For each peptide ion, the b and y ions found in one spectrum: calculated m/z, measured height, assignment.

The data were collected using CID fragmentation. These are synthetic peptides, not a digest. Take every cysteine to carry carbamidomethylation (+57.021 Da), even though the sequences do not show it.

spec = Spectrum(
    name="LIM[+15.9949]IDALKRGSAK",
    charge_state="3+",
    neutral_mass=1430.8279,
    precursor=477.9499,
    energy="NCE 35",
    peak_mz=[147.113, 218.150, 227.175, 259.656, 305.182, 323.703, 362.203, 374.211, 380.245, 415.764, 457.773, 473.277, 487.295, 518.305, 529.819, 535.823, 564.334, 602.322, 603.337, 607.850, 643.368, 646.399, 659.879, 673.359, 759.484, 786.443, 830.521, 914.538, 945.548, 1058.632],
    I=[4, 3, 77, 4, 1, 4, 4, 37, 8, 91, 141, 1, 5, 5, 144, 4, 5, 29, 999, 5, 15, 5, 180, 5, 4, 3, 7, 1, 2, 1],
    ann=["y1", "y2", "b2", "y5++", "y3", "y6++", "y4", "b3", "y7++", "y8++", "b8++", "y9++", "b4", "y5", "y10++", "b9++", "b10++", "b5", "y11++", "b11++", "b12++", "y6", "y12++", "b6", "y7", "b7", "y8", "b8", "y9", "y10"]
)

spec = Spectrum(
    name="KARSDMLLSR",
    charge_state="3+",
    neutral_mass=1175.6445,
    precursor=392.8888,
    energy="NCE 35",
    peak_mz=[175.119, 178.624, 188.121, 200.139, 244.663, 262.151, 279.653, 310.183, 345.174, 356.240, 367.697, 375.235, 401.716, 411.213, 443.272, 458.258, 488.319, 489.263, 524.782, 558.299, 619.360, 689.340, 734.387, 802.424, 821.419],
    I=[200, 2, 56, 9, 92, 364, 242, 27, 137, 21, 24, 999, 131, 9, 33, 83, 314, 163, 729, 29, 371, 32, 4, 14, 5],
    ann=["y1", "b3++", "y3++", "b2", "y4++", "y2", "b5++", "y5++", "b6++", "b3", "y6++", "y3", "b7++", "y7++", "b4", "b8++", "y4", "y8++", "y9++", "b5", "y5", "b6", "y6", "b7", "y7"]
)

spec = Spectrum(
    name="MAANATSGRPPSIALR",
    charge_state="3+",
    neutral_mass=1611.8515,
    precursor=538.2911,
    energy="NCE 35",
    peak_mz=[175.119, 203.085, 274.122, 280.182, 288.203, 359.240, 377.235, 388.165, 430.706, 459.202, 472.324, 483.796, 527.312, 527.759, 559.356, 560.250, 571.275, 577.836, 613.354, 647.282, 656.409, 663.335, 670.376, 704.303, 705.894, 741.413, 753.462, 860.404, 909.563, 1141.542],
    I=[61, 77, 69, 2, 6, 4, 40, 64, 74, 130, 25, 264, 392, 392, 9, 21, 19, 755, 324, 24, 19, 15, 395, 9, 999, 388, 46, 20, 1, 1],
    ann=["y1", "b2", "b3", "y5++", "y2", "y3", "y7++", "b4", "b9++", "b5", "y4", "y9++", "y10++", "b11++", "y5", "b6", "b12++", "y11++", "y12++", "b7", "y6", "b14++", "y13++", "b8", "y14++", "y15++", "y7", "b9", "y8", "b12"]
)

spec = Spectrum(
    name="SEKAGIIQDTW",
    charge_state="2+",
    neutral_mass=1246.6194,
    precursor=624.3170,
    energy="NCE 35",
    peak_mz=[205.097, 217.082, 293.663, 306.145, 345.177, 350.205, 414.235, 416.214, 421.172, 471.748, 473.235, 516.280, 522.272, 549.230, 580.801, 586.320, 662.314, 699.404, 775.398, 827.462, 832.420, 903.457, 942.489, 1031.552, 1043.537, 1160.595],
    I=[267, 96, 1, 232, 113, 2, 23, 139, 125, 23, 80, 87, 410, 609, 33, 999, 673, 817, 48, 520, 93, 307, 285, 236, 646, 1],
    ann=["y1", "b2", "b6++", "y2", "b3", "b7++", "b8++", "b4", "y3", "b9++", "b5", "y9++", "b10++", "y4", "y10++", "b6", "y5", "b7", "y6", "b8", "y7", "y8", "b9", "y9", "b10", "y10"]
)

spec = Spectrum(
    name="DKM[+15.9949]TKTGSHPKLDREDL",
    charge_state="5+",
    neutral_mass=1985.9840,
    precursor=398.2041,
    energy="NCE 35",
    peak_mz=[132.102, 196.086, 207.441, 241.123, 244.129, 247.129, 260.130, 296.831, 310.657, 329.182, 334.827, 361.181, 367.178, 374.868, 376.171, 380.695, 391.165, 403.879, 409.877, 444.743, 447.571, 492.212, 493.269, 499.267, 501.737, 532.273, 532.950, 550.264, 580.961, 605.315, 614.311, 619.304, 620.307, 624.660, 633.826, 647.299, 684.349, 721.355, 748.397, 760.384, 865.408, 872.438, 888.479],
    I=[123, 3, 6, 6, 38, 36, 15, 26, 25, 418, 359, 69, 31, 376, 999, 61, 131, 33, 90, 236, 71, 114, 716, 9, 302, 110, 44, 8, 23, 5, 34, 99, 56, 2, 17, 35, 19, 1, 1, 52, 1, 1, 3],
    ann=["y1", "b3++", "b5+++", "b6+++", "b2", "y2", "b7+++", "y7+++", "b5++", "y8+++", "b9+++", "b6++", "b10+++", "y9+++", "y3", "y6++", "b3", "y10+++", "b11+++", "y7++", "b12+++", "b4", "y8++", "y13+++", "b9++", "y4", "y14+++", "b10++", "b15+++", "y10++", "b11++", "b16+++", "b5", "y16+++", "y11++", "y5", "y12++", "b6", "y13++", "y6", "b8", "y15++", "y7"]
)

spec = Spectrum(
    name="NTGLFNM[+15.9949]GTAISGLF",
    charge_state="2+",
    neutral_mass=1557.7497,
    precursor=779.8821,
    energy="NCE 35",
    peak_mz=[273.119, 279.170, 336.192, 386.203, 423.224, 533.272, 536.308, 607.345, 647.315, 708.393, 765.414, 794.350, 851.372, 912.450, 952.419, 1023.456, 1026.492, 1136.541, 1173.561, 1223.573, 1280.594, 1286.645, 1393.678],
    I=[34, 37, 48, 55, 417, 174, 166, 205, 175, 110, 209, 46, 26, 119, 115, 287, 379, 999, 90, 190, 653, 7, 81],
    ann=["b3", "y2", "y3", "b4", "y4", "b5", "y5", "y6", "b6", "y7", "y8", "b7", "b8", "y9", "b9", "b10", "y10", "b11", "y11", "b12", "b13", "y12", "b14"]
)

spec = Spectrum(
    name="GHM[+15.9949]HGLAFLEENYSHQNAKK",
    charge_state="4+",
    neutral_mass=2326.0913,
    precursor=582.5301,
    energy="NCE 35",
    peak_mz=[171.565, 179.406, 195.088, 217.101, 240.095, 240.780, 242.473, 268.605, 271.484, 275.208, 325.147, 327.497, 342.123, 346.245, 360.666, 363.206, 370.511, 406.722, 406.867, 413.526, 434.200, 449.881, 451.540, 460.288, 479.182, 487.576, 488.254, 490.742, 534.905, 536.203, 536.599, 545.275, 555.263, 560.278, 588.346, 609.797, 616.979, 619.785, 623.278, 649.287, 661.292, 662.666, 674.318, 676.806, 684.971, 711.678, 720.325, 725.405, 727.669, 730.860, 757.364, 758.338, 801.854, 804.394, 812.437, 839.913, 867.393, 870.383, 896.455, 924.966, 934.413, 975.501, 980.477, 991.434, 993.495, 1026.953, 1089.544, 1218.586, 1238.562, 1347.629, 1352.605],
    I=[4, 8, 36, 4, 25, 30, 13, 39, 16, 25, 290, 21, 34, 79, 415, 38, 22, 55, 55, 26, 506, 49, 29, 33, 102, 145, 145, 642, 18, 200, 200, 157, 347, 107, 25, 365, 62, 117, 19, 104, 24, 22, 999, 74, 96, 201, 182, 74, 31, 895, 22, 66, 19, 823, 60, 793, 108, 22, 67, 46, 8, 5, 29, 12, 12, 131, 9, 2, 1, 1, 2],
    ann=["b3++", "b5+++", "b2", "b6+++", "b4++", "b7+++", "y6+++", "b5++", "y7+++", "y2", "b6++", "b9+++", "b3", "y3", "b7++", "y6++", "b10+++", "y7++", "y10+++", "b11+++", "b8++", "y11+++", "b12+++", "y4", "b4", "y12+++", "y8++", "b9++", "b14+++", "b5", "y13+++", "y9++", "b10++", "y14+++", "y5", "y10++", "y16+++", "b11++", "b16+++", "b6", "b17+++", "y17+++", "y11++", "b12++", "b18+++", "y18+++", "b7", "y6", "b19+++", "y12++", "y19+++", "b13++", "b14++", "y13++", "y7", "y14++", "b8", "b15++", "y15++", "y16++", "b16++", "y8", "b9", "b17++", "y17++", "b18++", "y9", "y10", "b11", "y11", "b12"]
)

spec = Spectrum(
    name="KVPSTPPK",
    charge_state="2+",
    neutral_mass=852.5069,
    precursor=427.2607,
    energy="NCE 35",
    peak_mz=[147.113, 221.637, 228.171, 244.166, 257.155, 313.679, 325.223, 341.218, 354.208, 363.213, 442.266, 513.303, 529.298, 610.356, 626.351, 707.409, 725.419],
    I=[13, 1, 130, 15, 5, 74, 6, 51, 14, 41, 15, 32, 13, 20, 999, 11, 179],
    ann=["y1", "y4++", "b2", "y2", "b5++", "y6++", "b3", "y3", "b7++", "y7++", "y4", "b5", "y5", "b6", "y6", "b7", "y7"]
)

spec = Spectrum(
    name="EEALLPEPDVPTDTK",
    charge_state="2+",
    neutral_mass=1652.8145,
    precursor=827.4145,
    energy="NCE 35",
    peak_mz=[248.160, 259.092, 330.130, 363.187, 388.195, 443.214, 464.235, 549.769, 556.298, 561.288, 606.311, 653.350, 660.356, 662.853, 698.372, 762.893, 775.383, 782.393, 872.436, 879.446, 994.473, 1001.479, 1093.541, 1098.531, 1190.594, 1211.615, 1291.642, 1324.699, 1395.737, 1406.669, 1507.716],
    I=[3, 2, 26, 1, 1, 55, 2, 23, 197, 97, 29, 5, 16, 3, 6, 2, 2, 27, 84, 2, 9, 10, 69, 999, 1, 108, 3, 15, 4, 9, 4],
    ann=["y2", "b2", "b3", "y3", "y7++", "b4", "y4", "y10++", "b5", "y5", "y11++", "b6", "y6", "y12++", "y13++", "y14++", "y7", "b7", "y8", "b8", "b9", "y9", "b10", "y10", "b11", "y11", "b12", "y12", "y13", "b13", "b14"]
)

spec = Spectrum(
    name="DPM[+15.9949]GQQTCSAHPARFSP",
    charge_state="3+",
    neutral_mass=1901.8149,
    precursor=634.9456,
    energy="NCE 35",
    peak_mz=[203.103, 213.087, 289.158, 337.685, 350.171, 360.122, 406.214, 417.144, 441.733, 485.249, 506.272, 545.202, 565.264, 577.309, 615.788, 663.764, 673.261, 674.362, 679.817, 699.282, 743.846, 772.357, 774.309, 777.333, 811.421, 845.875, 850.867, 882.458, 894.383, 894.401, 934.339, 969.490, 1021.371, 1092.408, 1129.521, 1229.467, 1230.568, 1358.627],
    I=[4, 13, 3, 16, 5, 35, 40, 32, 12, 42, 15, 73, 81, 76, 225, 10, 51, 329, 235, 11, 124, 999, 42, 21, 48, 229, 27, 17, 118, 118, 8, 12, 8, 15, 5, 2, 5, 1],
    ann=["y2", "b2", "y5++", "y6++", "y3", "b3", "y7++", "b4", "y8++", "y9++", "y4", "b5", "y10++", "y5", "y11++", "b12++", "b6", "y6", "y12++", "b13++", "y13++", "y14++", "b7", "b14++", "y7", "y15++", "b15++", "y8", "b16++", "y16++", "b8", "y9", "b9", "b10", "y10", "b11", "y11", "y12"]
)

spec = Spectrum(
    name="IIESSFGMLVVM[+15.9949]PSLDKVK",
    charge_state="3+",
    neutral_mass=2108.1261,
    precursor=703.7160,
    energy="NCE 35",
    peak_mz=[227.175, 245.155, 246.181, 301.697, 345.213, 356.218, 374.276, 443.250, 467.257, 489.303, 516.792, 530.282, 566.326, 602.387, 622.868, 677.350, 688.388, 689.419, 716.899, 734.372, 786.472, 790.433, 833.949, 865.412, 932.483, 933.507, 978.496, 982.018, 1032.576, 1077.565, 1131.644, 1176.633, 1244.728, 1323.669, 1579.859],
    I=[374, 8, 12, 3, 9, 132, 22, 50, 28, 30, 54, 60, 64, 46, 84, 182, 238, 189, 326, 60, 81, 760, 736, 31, 90, 999, 91, 105, 57, 32, 28, 25, 10, 4, 1],
    ann=["b2", "y4++", "y2", "y5++", "y6++", "b3", "y3", "b4", "y8++", "y4", "y9++", "b5", "y10++", "y5", "y11++", "b6", "y12++", "y6", "y13++", "b7", "y7", "y14++", "y15++", "b8", "b17++", "y8", "b9", "b18++", "y9", "b10", "y10", "b11", "y11", "b12", "y14"]
)

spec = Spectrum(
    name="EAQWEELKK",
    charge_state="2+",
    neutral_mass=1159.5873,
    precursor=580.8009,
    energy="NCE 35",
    peak_mz=[201.087, 259.171, 275.208, 329.146, 388.292, 416.732, 480.761, 507.748, 515.225, 516.280, 517.334, 644.267, 646.377, 773.310, 832.456, 886.394, 960.515, 1014.489, 1031.552],
    I=[28, 15, 94, 92, 187, 59, 272, 6, 58, 521, 316, 61, 408, 84, 999, 183, 151, 128, 11],
    ann=["b2", "y4++", "y2", "b3", "y3", "y6++", "y7++", "b8++", "b4", "y8++", "y4", "b5", "y5", "b6", "y6", "b7", "y7", "b8", "y8"]
)